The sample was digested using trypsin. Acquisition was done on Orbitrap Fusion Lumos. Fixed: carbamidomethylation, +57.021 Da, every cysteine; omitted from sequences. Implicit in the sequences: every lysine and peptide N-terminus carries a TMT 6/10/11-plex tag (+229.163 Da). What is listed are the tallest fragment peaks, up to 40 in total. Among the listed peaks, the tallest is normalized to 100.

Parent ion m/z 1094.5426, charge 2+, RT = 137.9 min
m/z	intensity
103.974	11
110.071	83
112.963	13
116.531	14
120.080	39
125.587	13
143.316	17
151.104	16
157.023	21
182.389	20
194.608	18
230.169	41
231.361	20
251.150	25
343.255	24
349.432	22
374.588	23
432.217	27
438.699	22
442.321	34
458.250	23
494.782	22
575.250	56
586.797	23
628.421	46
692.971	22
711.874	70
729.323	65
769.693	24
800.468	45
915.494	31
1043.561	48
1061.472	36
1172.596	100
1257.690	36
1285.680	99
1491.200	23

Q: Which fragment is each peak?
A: imm H at 110.071; cleaved tag at 230.169; int. IH at 251.150; b1 at 343.255; b2 at 442.321; b4 at 628.421; b11(2+) at 711.874; b6 at 800.468; b7 at 915.494; b8 at 1043.561; b9 at 1172.596; a10 at 1257.690; b10 at 1285.680

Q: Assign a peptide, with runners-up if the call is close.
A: IVSVGDDQEIHIYDCPV, near certain

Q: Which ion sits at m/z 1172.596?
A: Ion: b9. m/z: 1172.596. Corresponds to the first 9 residues (IVSVGDDQE), charge 1+.

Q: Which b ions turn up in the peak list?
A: b1, b2, b4, b6, b7, b8, b9, b10 and b11.

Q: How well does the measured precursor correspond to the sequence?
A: Error -0.7 ppm vs. calculated m/z 1094.5433.